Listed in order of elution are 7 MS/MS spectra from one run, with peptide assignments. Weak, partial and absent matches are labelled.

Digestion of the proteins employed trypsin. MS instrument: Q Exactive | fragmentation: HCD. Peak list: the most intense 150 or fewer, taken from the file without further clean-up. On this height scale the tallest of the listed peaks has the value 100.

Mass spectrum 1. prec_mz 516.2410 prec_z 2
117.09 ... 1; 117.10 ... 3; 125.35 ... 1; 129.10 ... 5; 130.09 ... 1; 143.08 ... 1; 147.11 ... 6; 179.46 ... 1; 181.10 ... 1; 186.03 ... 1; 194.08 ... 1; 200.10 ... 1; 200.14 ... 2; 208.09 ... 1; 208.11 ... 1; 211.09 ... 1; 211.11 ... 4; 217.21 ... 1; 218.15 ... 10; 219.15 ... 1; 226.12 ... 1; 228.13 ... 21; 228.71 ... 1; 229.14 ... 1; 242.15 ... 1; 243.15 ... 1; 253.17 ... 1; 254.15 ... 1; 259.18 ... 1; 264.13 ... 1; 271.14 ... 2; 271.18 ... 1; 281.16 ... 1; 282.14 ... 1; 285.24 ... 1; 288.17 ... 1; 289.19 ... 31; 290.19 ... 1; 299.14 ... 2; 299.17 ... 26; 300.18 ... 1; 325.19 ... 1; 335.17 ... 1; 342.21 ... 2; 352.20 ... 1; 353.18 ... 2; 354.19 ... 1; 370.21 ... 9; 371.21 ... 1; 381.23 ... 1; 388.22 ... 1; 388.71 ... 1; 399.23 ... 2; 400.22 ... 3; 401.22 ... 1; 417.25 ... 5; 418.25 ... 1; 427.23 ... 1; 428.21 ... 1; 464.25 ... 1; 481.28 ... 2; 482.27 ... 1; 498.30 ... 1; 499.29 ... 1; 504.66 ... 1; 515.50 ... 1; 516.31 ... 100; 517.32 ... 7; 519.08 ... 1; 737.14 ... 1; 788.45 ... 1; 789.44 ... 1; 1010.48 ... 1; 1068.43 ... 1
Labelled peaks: no assignments
Proposed sequence: no peptide assigned

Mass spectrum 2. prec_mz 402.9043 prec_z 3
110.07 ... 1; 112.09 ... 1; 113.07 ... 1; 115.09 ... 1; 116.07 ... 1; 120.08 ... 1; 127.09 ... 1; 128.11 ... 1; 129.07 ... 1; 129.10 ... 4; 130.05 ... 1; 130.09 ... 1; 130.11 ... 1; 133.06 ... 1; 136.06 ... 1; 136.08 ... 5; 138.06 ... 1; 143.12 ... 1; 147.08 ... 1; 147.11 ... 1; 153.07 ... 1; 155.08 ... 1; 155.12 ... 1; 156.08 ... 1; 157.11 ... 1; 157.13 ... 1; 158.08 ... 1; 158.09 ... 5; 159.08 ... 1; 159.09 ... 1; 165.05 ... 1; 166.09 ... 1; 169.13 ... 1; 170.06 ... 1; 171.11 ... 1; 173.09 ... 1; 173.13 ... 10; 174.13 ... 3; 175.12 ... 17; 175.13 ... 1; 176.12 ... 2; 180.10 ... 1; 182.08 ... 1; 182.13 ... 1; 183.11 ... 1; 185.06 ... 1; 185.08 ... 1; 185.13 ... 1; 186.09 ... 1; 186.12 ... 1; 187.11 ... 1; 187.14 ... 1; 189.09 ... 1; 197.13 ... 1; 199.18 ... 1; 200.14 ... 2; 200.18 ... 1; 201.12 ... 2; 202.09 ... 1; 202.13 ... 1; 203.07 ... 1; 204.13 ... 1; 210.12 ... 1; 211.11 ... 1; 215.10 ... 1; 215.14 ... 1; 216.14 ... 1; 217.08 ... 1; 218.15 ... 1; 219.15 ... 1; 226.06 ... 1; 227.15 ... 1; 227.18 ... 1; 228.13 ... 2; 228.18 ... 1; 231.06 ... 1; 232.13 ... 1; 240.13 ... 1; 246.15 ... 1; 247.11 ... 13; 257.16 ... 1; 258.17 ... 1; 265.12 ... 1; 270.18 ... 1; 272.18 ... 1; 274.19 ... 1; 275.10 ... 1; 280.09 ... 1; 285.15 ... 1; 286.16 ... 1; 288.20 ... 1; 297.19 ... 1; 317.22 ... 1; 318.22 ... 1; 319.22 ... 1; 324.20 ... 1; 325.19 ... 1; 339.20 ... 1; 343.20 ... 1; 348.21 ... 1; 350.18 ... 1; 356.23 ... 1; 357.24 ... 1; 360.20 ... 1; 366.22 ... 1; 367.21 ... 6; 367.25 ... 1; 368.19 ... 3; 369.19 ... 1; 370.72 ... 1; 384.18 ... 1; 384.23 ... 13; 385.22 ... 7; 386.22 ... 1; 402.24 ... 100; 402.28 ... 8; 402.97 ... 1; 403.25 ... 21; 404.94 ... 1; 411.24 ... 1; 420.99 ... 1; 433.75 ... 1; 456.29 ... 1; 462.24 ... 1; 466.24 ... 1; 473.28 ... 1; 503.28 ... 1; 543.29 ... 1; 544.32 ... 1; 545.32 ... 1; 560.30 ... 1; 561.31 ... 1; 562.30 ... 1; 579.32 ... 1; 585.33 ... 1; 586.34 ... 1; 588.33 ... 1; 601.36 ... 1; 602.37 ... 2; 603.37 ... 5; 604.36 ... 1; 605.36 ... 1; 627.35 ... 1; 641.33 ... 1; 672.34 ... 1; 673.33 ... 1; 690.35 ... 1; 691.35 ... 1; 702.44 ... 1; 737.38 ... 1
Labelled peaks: no assignments
Proposed sequence: no confident match

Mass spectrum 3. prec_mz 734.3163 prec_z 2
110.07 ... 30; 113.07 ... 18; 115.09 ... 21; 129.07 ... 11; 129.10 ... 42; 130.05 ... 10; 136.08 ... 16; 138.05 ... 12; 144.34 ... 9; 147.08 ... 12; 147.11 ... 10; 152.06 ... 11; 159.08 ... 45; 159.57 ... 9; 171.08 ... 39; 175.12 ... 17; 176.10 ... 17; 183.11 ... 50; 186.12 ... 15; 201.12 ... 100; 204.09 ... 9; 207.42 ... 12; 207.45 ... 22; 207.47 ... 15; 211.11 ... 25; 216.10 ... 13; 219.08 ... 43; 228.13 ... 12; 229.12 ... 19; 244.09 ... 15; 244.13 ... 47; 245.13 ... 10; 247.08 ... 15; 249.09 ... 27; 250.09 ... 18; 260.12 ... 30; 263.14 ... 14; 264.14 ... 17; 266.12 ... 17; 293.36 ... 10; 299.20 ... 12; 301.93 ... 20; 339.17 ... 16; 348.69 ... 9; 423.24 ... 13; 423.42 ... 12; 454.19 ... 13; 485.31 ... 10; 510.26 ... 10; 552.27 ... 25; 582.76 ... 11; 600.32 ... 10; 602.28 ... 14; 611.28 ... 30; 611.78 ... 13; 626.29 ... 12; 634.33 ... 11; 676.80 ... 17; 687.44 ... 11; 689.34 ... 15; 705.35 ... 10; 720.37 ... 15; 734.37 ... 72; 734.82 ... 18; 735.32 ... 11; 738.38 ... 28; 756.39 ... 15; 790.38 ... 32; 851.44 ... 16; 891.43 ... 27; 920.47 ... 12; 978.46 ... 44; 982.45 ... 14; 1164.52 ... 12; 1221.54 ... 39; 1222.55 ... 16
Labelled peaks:
175.12: y1 +R
423.24: y3 +FT
552.27: y4 +E
689.34: y5 +H
790.38: y6 +T
891.43: y7 +T
978.46: y8 +S
1164.52: y10 +GE
582.76: y10++
1221.54: y11 +G
611.28: y11++
676.80: y12++ +M
247.08: b2 +DM
602.28: y11-H2O++
219.08: a2
244.09: int GGE
110.07: imm H
611.78: y11++ isotope
1222.55: y11 isotope
Proposed sequence: DMGGESTTHEFTR
Estimated probability: 0.99
Monoisotopic mass: 1466.6096 Da | Error: +5.7 ppm | Cleavages seen: 10 of 12 | Residues the ladder does not order: G4-E5, F11-T12

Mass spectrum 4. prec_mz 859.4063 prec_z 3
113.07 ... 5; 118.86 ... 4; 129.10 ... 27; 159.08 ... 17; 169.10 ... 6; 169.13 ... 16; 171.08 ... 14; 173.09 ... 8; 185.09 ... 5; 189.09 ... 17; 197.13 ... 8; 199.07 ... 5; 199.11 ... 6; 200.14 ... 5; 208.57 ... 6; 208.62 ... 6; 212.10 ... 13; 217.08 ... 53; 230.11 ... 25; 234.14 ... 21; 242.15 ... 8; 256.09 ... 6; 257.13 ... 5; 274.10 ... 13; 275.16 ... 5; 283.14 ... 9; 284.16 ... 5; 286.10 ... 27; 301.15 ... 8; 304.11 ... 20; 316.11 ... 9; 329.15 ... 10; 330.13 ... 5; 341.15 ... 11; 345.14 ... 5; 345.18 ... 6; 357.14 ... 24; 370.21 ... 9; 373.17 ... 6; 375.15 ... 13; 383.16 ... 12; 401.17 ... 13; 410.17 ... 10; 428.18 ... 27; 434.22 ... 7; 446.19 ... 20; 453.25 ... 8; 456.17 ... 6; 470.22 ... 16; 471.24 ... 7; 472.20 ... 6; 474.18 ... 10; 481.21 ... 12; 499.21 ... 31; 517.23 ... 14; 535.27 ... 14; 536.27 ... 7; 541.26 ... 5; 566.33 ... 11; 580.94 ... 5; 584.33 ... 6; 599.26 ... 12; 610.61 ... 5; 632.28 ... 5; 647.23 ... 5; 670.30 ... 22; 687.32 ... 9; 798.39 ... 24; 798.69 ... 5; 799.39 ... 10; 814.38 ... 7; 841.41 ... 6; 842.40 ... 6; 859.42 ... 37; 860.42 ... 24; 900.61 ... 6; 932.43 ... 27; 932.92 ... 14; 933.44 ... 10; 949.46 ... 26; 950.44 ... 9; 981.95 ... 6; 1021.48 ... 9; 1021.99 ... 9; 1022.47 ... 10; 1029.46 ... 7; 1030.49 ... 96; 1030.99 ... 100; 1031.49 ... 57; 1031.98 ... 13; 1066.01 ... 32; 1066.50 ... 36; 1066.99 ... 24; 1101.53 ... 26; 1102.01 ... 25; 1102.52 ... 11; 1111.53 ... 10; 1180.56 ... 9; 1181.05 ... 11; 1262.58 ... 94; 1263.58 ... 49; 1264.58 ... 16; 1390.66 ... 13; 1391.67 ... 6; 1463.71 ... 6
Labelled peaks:
234.14: y2 +SK
434.22: y4 +AE
535.27: y5 +T
949.46: y9
1262.58: y12 +PSE
1390.66: y13 +K
932.43: y18++
981.95: y19++ +V
1030.49: y20++ +P
1066.01: y21++ +A
1101.53: y22++ +A
1180.56: y24++ +SA
217.08: b2 +TD
304.11: b3 +S
375.15: b4 +A
446.19: b5 +A
517.23: b6 +A
814.38: b17++
1021.48: b21++
129.10: y1-H2O
345.18: y3-H2O
173.09: y3-H2O++
687.32: y13-NH3++
199.07: b2-H2O
286.10: b3-H2O
357.14: b4-H2O
428.18: b5-H2O
499.21: b6-H2O
189.09: a2
159.08: int SA
169.10: int AP
169.13: int PV-CO
185.09: int PS
197.13: int PV
199.11: int PT
200.14: int AK
212.10: int SAA-H2O
230.11: int SAA
256.09: int DSA-H2O
274.10: int DSA
284.16: int PVS
301.15: int SAAA
316.11: int ADE
345.14: int DSAA
373.17: int VSAD
470.22: int PVSAD
536.27: y5 isotope
932.92: y18++ isotope
1021.99: b21++ isotope
1030.99: y20++ isotope
1031.49: y20++ 2nd isotope
1031.98: y20++ 3rd isotope
1181.05: y24++ isotope
1263.58: y12 isotope
1264.58: y12 2nd isotope
Proposed sequence: TDSAAAPVSADEAKPSEPTSETAESK
Estimated probability: 0.99
Monoisotopic mass: 2575.1773 Da | Error: +7.7 ppm | Cleavages seen: 13 of 25 | Residues the ladder does not order: T1-D2, S9-A13, P15-E17, P18-E21, A23-E24, S25-K26

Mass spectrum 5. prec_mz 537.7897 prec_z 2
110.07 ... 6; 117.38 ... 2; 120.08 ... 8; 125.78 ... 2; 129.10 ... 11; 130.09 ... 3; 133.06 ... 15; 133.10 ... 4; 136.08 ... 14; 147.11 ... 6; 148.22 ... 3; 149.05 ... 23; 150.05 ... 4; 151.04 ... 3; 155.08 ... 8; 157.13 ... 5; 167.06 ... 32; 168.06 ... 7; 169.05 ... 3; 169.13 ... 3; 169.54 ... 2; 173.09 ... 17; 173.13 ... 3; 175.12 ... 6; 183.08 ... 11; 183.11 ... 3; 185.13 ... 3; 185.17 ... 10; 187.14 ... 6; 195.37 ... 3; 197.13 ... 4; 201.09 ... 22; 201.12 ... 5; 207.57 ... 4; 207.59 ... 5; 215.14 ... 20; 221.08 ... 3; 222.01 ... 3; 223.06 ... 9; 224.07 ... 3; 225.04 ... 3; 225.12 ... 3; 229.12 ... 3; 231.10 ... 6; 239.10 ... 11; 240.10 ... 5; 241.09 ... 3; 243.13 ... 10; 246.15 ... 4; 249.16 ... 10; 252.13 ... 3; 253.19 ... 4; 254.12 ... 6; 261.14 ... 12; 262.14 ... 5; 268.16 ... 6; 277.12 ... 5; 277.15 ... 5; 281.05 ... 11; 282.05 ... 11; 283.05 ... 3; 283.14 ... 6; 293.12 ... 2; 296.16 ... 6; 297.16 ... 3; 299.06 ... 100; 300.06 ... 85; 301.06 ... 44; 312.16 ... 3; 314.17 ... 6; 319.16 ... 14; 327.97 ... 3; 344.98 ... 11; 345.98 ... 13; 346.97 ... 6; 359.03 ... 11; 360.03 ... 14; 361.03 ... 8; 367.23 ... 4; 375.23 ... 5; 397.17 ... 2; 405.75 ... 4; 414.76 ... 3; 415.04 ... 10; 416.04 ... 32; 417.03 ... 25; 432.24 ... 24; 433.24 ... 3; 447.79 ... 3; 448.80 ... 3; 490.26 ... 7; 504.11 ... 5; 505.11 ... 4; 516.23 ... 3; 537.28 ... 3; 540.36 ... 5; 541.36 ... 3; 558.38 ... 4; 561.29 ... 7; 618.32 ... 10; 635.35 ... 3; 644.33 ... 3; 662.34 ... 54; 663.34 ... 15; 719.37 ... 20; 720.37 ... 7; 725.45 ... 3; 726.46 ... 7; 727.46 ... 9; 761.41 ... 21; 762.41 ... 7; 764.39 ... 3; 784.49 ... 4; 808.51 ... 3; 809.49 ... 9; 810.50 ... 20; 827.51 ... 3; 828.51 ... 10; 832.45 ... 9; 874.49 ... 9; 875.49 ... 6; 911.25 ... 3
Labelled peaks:
147.11: y1 +K
262.14: y2 +D
319.16: y3 +G
432.24: y4 +L
561.29: y5 +E
662.34: y6 +T
761.41: y7 +V
874.49: y8 +L
201.09: b2 +EA
314.17: b3 +L
129.10: y1-H2O
130.09: y1-NH3
644.33: y6-H2O
183.08: b2-H2O
296.16: b3-H2O
173.09: a2
663.34: y6 isotope
762.41: y7 isotope
875.49: y8 isotope
Proposed sequence: EALVTELGDK
Estimated probability: 0.99
Monoisotopic mass: 1073.5605 Da | Error: +4.1 ppm | Cleavages seen: 8 of 9 | Residues the ladder does not order: E1-A2

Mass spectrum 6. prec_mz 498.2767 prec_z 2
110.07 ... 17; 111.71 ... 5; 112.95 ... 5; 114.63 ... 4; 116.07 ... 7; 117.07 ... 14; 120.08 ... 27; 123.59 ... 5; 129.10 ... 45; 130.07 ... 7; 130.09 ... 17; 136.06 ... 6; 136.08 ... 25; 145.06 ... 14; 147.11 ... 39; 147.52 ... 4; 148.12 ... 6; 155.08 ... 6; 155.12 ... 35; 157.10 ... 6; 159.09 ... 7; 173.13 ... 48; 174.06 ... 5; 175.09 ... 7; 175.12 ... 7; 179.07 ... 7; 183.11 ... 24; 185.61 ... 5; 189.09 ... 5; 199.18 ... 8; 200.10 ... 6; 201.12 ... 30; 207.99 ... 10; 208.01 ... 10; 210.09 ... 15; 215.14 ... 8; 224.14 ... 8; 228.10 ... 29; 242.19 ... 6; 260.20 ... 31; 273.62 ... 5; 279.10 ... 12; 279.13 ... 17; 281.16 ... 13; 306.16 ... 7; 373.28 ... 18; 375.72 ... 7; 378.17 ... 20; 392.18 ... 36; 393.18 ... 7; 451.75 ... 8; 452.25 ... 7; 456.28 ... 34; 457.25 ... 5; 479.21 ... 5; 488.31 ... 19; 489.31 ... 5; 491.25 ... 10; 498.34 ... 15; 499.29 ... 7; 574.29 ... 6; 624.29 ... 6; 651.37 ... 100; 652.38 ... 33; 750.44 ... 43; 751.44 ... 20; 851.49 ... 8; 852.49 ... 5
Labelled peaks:
147.11: y1 +K
260.20: y2 +I
373.28: y3 +I
488.31: y4 +D
651.37: y5 +Y
750.44: y6 +V
375.72: y6++
851.49: y7 +T
145.06: b2 +GS
129.10: y1-H2O
130.09: y1-NH3
242.19: y2-H2O
228.10: b3-H2O
117.07: a2
378.17: int VYD
392.18: int YDI
479.21: int TVYD
491.25: int VYDI
136.08: imm Y
148.12: y1 isotope
393.18: int YDI isotope
489.31: y4 isotope
652.38: y5 isotope
Proposed sequence: GSTVYDIIK
Estimated probability: 0.99
Monoisotopic mass: 994.5335 Da | Error: +5.4 ppm | Cleavages seen: 7 of 8 | Residues the ladder does not order: G1-S2

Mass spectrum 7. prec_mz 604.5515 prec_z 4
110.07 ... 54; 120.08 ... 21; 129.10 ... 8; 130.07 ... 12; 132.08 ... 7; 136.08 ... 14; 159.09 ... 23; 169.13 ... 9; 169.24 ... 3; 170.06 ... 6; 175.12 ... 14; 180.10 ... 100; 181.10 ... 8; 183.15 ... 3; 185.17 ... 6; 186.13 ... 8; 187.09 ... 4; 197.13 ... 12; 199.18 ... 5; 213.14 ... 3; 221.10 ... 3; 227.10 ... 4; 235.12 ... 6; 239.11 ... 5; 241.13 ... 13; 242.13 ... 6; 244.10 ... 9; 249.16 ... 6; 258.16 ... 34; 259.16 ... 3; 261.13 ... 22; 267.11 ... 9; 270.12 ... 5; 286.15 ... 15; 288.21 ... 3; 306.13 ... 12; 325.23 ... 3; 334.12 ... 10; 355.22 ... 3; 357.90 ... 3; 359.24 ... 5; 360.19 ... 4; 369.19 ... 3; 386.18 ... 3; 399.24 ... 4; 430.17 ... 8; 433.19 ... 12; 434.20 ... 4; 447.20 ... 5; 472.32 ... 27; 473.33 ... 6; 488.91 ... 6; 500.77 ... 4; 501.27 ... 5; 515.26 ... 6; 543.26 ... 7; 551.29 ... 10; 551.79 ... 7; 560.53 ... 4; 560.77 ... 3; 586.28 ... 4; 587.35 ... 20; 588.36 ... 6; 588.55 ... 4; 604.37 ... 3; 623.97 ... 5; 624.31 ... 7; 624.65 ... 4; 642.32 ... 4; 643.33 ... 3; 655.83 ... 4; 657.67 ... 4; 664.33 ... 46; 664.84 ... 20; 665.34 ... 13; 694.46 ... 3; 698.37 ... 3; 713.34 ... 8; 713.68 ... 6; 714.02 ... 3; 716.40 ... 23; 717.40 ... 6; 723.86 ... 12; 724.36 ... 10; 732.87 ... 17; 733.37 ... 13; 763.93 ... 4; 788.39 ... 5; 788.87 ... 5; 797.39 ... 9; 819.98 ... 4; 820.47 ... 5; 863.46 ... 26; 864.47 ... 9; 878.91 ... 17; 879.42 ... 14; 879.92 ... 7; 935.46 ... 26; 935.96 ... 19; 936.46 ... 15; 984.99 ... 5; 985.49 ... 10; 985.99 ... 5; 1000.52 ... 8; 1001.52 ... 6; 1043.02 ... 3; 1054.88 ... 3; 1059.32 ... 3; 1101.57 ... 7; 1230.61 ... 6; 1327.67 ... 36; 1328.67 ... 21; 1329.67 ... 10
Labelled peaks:
175.12: y1 +R
288.21: y2 +L
359.24: y3 +A
472.32: y4 +L
587.35: y5 +D
716.40: y6 +E
863.46: y7 +F
1000.52: y8 +H
500.77: y8++
1101.57: y9 +T
551.29: y9++
1230.61: y10 +E
1327.67: y11 +P
664.33: y11++
732.87: y12++ +H
488.91: y12+++
797.39: y13++ +E
878.91: y14++ +Y
586.28: y14+++
935.46: y15++ +L
623.97: y15+++
984.99: y16++ +V
261.13: b2 +IM(ox)
447.20: b3 +W
655.83: y11-NH3++
723.86: y12-H2O++
788.39: y13-H2O++
788.87: y13-NH3++
197.13: b2-CH4SO
588.55: prec-CH4SO++++
221.10: int TH-H2O
227.10: int PE
235.12: int HP
239.11: int TH
258.16: int WV-CO
267.11: int EH
286.15: int WV
306.13: int M(ox)W-CO
334.12: int M(ox)W
386.18: int THF
399.24: int WVL
430.17: int YEH
433.19: int M(ox)WV
110.07: imm H
120.08: imm F
136.08: imm Y
159.09: imm W
259.16: int WV-CO isotope
434.20: int M(ox)WV isotope
473.33: y4 isotope
551.79: y9++ isotope
588.36: y5 isotope
624.31: y15+++ isotope
624.65: y15+++ 2nd isotope
664.84: y11++ isotope
665.34: y11++ 2nd isotope
717.40: y6 isotope
724.36: y12-H2O++ isotope
733.37: y12++ isotope
864.47: y7 isotope
935.96: y15++ isotope
985.49: y16++ isotope
1001.52: y8 isotope
1328.67: y11 isotope
1329.67: y11 2nd isotope
Proposed sequence: IM(ox)WVLYEHPETHFEDLALR
Estimated probability: 0.99
Monoisotopic mass: 2414.1729 Da | Error: +1.7 ppm | Cleavages seen: 17 of 18 | Residues the ladder does not order: I1-M2